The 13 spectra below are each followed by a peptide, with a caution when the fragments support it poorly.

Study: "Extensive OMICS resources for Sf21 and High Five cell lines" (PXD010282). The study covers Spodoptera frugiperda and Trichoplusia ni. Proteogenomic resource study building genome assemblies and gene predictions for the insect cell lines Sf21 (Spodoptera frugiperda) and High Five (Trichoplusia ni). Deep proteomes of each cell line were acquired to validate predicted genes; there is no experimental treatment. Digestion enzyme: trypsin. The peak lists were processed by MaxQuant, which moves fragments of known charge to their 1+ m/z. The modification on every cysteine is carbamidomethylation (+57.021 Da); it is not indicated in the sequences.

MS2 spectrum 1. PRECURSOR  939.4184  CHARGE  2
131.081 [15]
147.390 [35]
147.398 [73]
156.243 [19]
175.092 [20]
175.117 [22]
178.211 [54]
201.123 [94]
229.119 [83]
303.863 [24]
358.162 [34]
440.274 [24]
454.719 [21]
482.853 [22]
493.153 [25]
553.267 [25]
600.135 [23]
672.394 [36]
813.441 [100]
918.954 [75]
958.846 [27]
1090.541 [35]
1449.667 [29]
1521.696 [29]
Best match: DIEADEDYNPFEHRK
Certainty: strong, 90%
Elemental formula: C81H116N22O30; Bonds covered: 5 of 14; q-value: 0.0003; Measured neutral mass: 1876.822 Da
Interpreted peaks:
440.274 → y3
813.441 → y6
1090.541 → y8
229.119 → b2
358.162 → b3
201.123 → a2

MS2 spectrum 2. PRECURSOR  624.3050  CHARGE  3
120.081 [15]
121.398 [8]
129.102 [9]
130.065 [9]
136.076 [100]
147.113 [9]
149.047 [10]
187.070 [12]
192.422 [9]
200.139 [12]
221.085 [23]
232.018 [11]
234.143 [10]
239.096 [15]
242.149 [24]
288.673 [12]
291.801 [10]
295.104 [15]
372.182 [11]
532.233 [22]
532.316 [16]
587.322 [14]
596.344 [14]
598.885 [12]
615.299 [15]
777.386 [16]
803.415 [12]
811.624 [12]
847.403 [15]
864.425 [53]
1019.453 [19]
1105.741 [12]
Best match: IQPTFADAYSNMGNTLK
Certainty: strong, 90%
Elemental formula: C82H127N21O27S; Bonds covered: 6 of 16; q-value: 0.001; Measured neutral mass: 1869.893 Da
Interpreted peaks:
147.113 → y1
532.316 → y5
777.386 → y7
864.425 → y8
242.149 → b2
587.322 → b5
129.102 → y1-H2O
847.403 → y8-NH3
187.070 → internal AD
120.081 → F immonium
136.076 → Y immonium

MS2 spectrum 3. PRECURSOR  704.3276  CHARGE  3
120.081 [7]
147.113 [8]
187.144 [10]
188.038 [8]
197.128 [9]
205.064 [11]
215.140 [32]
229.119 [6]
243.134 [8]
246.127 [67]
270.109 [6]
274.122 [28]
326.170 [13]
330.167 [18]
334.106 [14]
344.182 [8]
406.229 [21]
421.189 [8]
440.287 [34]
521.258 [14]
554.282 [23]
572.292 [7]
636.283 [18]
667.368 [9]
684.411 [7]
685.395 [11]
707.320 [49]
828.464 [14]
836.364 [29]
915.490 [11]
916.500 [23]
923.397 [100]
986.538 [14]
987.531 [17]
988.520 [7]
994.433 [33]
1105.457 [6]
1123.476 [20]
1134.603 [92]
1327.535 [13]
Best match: ELTLDLVGM[Oxidation]EASEADDTGTK
Certainty: very strong, 99%
Elemental formula: C86H143N21O38S; Bonds covered: 13 of 19; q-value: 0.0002; Measured neutral mass: 2109.961 Da
Interpreted peaks:
147.113 → y1
406.229 → y4
521.258 → y5
636.283 → y6
707.320 → y7
836.364 → y8
923.397 → y9
994.433 → y10
1123.476 → y11
1327.535 → y13
243.134 → b2
344.182 → b3
572.292 → b5
1105.457 → y11-H2O
326.170 → b3-H2O
554.282 → b5-H2O
667.368 → b6-H2O
215.140 → a2
205.064 → internal GM[Oxidation]
229.119 → internal LD
330.167 → internal TLD
334.106 → internal GM[Oxidation]E

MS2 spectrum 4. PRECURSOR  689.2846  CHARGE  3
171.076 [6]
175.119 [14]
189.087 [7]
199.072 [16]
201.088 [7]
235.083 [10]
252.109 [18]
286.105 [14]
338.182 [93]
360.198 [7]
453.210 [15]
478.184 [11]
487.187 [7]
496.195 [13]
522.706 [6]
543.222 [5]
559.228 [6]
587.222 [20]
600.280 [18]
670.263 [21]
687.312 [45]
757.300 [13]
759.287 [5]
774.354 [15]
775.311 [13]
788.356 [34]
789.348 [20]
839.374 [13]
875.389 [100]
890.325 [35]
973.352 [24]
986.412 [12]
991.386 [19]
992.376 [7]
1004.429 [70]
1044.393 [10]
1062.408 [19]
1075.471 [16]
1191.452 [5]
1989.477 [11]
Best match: NHDGYTSDTAESTSFDYR
Certainty: very strong, 98%
Elemental formula: C86H120N24O36; Bonds covered: 13 of 17; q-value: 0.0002; Measured neutral mass: 2064.832 Da
Interpreted peaks:
175.119 → y1
338.182 → y2
453.210 → y3
600.280 → y4
687.312 → y5
788.356 → y6
875.389 → y7
1004.429 → y8
1075.471 → y9
252.109 → b2
587.222 → b5
775.311 → b7
890.325 → b8
991.386 → b9
496.195 → b9^2
1062.408 → b10
1191.452 → b11
986.412 → y8-H2O
235.083 → b2-NH3
670.263 → b6-H2O
757.300 → b7-H2O
973.352 → b9-H2O
487.187 → b9-H2O^2
1044.393 → b10-H2O
522.706 → b10-H2O^2
559.228 → a5
171.076 → internal TS-H2O
189.087 → internal TS
201.088 → internal AE

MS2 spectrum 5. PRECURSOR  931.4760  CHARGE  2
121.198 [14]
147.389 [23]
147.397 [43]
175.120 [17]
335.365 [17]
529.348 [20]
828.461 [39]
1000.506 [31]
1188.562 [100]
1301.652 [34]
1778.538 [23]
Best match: IQTFAIGMGDSPDLVAAR
Certainty: strong, 90%
Elemental formula: C81H132N22O26S; Bonds covered: 6 of 17; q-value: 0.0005; Measured neutral mass: 1860.937 Da
Interpreted peaks:
175.120 → y1
529.348 → y5
828.461 → y8
1000.506 → y10
1188.562 → y12
1301.652 → y13

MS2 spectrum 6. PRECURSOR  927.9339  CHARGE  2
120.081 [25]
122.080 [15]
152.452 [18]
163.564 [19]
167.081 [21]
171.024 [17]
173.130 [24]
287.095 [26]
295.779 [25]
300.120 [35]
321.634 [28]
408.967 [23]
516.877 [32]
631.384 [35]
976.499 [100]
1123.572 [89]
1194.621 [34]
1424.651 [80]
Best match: ETSLDDAFDETATQAIK
Certainty: strong, 90%
Elemental formula: C78H123N19O33; Bonds covered: 5 of 16; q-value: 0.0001; Measured neutral mass: 1853.853 Da
Interpreted peaks:
631.384 → y6
976.499 → y9
1123.572 → y10
1194.621 → y11
1424.651 → y13
300.120 → b3-H2O
120.081 → F immonium

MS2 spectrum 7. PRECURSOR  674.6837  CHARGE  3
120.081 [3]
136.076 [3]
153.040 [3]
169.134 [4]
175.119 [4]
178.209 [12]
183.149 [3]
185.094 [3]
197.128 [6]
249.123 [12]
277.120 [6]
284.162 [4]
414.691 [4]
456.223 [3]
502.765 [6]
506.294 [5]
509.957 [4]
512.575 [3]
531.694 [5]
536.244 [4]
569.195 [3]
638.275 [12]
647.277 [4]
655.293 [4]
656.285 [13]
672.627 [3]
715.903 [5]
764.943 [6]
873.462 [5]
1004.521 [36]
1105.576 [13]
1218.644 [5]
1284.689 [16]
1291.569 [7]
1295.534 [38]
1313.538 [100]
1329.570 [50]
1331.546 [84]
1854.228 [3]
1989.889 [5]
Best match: EFMSPVILTPNKVEFDR
Certainty: strong, 90%
Elemental formula: C92H144N22O27S; Bonds covered: 6 of 16; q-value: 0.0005; Measured neutral mass: 2021.029 Da
Interpreted peaks:
175.119 → y1
1004.521 → y8
502.765 → y8^2
1105.576 → y9
1218.644 → y10
715.903 → y12^2
873.462 → y15^2
277.120 → b2
249.123 → a2
120.081 → F immonium

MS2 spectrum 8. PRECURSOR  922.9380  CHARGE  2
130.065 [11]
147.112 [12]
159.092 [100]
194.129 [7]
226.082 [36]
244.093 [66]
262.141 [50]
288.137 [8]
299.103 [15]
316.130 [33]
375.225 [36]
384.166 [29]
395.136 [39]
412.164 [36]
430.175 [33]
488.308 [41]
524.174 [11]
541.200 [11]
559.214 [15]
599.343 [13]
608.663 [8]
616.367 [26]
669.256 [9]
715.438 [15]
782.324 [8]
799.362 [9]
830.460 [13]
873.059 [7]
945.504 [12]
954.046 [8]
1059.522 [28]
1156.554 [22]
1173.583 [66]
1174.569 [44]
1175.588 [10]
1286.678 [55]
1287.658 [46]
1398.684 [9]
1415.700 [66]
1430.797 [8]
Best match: ENWELNNDDVQLLDK
Certainty: very strong, 99%
Elemental formula: C79H121N21O30; Bonds covered: 13 of 14; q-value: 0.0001; Measured neutral mass: 1843.861 Da
Interpreted peaks:
147.112 → y1
262.141 → y2
375.225 → y3
488.308 → y4
616.367 → y5
715.438 → y6
830.460 → y7
945.504 → y8
1059.522 → y9
1173.583 → y10
1286.678 → y11
1415.700 → y12
244.093 → b2
430.175 → b3
559.214 → b4
599.343 → y5-NH3
1156.554 → y10-NH3
1398.684 → y12-NH3
226.082 → b2-H2O
412.164 → b3-H2O
541.200 → b4-H2O
288.137 → internal WE-CO
316.130 → internal WE
159.092 → W immonium

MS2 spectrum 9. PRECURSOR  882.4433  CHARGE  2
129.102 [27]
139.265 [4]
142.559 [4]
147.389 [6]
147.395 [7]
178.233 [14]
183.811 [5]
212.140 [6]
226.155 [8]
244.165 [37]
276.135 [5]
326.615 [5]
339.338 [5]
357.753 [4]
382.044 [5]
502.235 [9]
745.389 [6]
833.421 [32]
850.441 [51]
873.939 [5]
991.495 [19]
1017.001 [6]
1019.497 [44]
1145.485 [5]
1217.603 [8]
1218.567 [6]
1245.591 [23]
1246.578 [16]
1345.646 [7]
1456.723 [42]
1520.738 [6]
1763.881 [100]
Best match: RVAFETEWPEM[Oxidation]KPK
Certainty: strong, 90%
Elemental formula: C80H122N20O23S; Bonds covered: 4 of 13; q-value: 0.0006; Measured neutral mass: 1762.872 Da
Interpreted peaks:
244.165 → y2
745.389 → y6
833.421 → b7
1019.497 → b8
1245.591 → b10
1520.738 → b12
129.102 → y1-H2O
226.155 → y2-H2O
1456.723 → b12-CH4SO
991.495 → a8
1217.603 → a10
850.441 → precursor-CH4SO^2
873.939 → precursor-NH3^2
1763.881 → precursor
502.235 → internal PEM[Oxidation]K

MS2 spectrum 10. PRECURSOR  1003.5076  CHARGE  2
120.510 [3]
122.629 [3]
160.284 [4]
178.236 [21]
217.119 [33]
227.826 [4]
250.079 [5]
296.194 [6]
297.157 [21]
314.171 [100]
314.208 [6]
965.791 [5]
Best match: LLSLGQAVDDDTPAPAQPPT
Certainty: weak, 60%
Measured neutral mass: 2005.001 Da
Interpreted peaks:
217.119 → y2
314.171 → y3
314.208 → b3
296.194 → b3-H2O
297.157 → internal PAQ

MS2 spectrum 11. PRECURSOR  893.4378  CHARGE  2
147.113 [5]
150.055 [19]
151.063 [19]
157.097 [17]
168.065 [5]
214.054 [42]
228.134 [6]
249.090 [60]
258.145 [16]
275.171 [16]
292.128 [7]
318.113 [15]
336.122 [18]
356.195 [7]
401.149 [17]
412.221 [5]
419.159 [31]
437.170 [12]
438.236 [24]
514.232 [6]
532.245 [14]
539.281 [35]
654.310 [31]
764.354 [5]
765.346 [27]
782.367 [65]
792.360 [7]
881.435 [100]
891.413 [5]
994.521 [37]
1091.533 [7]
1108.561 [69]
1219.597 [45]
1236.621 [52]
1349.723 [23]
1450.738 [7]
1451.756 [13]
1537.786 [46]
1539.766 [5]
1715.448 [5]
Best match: TM[Oxidation]STLQNIVQDTYQK
Certainty: very strong, 99%
Elemental formula: C75H124N20O28S; Bonds covered: 13 of 14; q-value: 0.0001; Measured neutral mass: 1784.861 Da
Interpreted peaks:
147.113 → y1
275.171 → y2
438.236 → y3
539.281 → y4
654.310 → y5
782.367 → y6
881.435 → y7
994.521 → y8
1108.561 → y9
1236.621 → y10
1537.786 → y13
249.090 → b2
336.122 → b3
437.170 → b4
792.360 → b7
258.145 → y2-NH3
764.354 → y6-H2O
765.346 → y6-NH3
1091.533 → y9-NH3
1219.597 → y10-NH3
318.113 → b3-H2O
419.159 → b4-H2O
532.245 → b5-H2O
228.134 → internal NI
292.128 → internal YQ
356.195 → internal LQN

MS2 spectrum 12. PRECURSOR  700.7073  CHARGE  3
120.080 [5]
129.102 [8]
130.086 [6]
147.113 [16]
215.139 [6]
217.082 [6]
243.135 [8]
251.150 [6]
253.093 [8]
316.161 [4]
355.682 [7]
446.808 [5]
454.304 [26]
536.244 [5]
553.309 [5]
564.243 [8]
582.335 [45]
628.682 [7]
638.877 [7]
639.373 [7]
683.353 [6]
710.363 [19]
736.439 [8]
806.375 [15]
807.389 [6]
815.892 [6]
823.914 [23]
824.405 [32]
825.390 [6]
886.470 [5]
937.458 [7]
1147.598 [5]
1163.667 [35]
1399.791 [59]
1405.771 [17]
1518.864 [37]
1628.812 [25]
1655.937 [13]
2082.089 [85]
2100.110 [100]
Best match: ESIDHLEIPSSRPGQPPLK
Certainty: very strong, 99%
Elemental formula: C92H150N26O30; Bonds covered: 10 of 18; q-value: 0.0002; Measured neutral mass: 2099.100 Da
Interpreted peaks:
147.113 → y1
454.304 → y4
639.373 → y6
736.439 → y7
1163.667 → y11
582.335 → y11^2
638.877 → y12^2
1405.771 → y13
1518.864 → y14
1655.937 → y15
628.682 → y17^3
217.082 → b2
937.458 → b8
823.914 → b15^2
129.102 → y1-H2O
130.086 → y1-NH3
564.243 → b5-H2O
806.375 → b7-H2O
1628.812 → b15-H2O
2100.110 → precursor
215.139 → internal LE-CO
243.135 → internal LE
251.150 → internal HL
253.093 → internal DH

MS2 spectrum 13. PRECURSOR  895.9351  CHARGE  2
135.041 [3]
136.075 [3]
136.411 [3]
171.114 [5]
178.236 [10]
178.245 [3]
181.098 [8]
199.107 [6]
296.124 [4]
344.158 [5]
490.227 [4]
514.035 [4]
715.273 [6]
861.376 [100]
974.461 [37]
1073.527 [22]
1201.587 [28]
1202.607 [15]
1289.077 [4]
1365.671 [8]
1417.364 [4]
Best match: IDPTYGAVLPQECAEK
Certainty: strong, 90%
Elemental formula: C78H123N19O27S; Bonds covered: 4 of 15; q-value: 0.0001; Measured neutral mass: 1789.856 Da
Interpreted peaks:
861.376 → y7
974.461 → y8
1073.527 → y9
1201.587 → y11
171.114 → internal AV
181.098 → internal PT-H2O
199.107 → internal PT
490.227 → internal PTYGA
715.273 → internal PQECAE
136.075 → Y immonium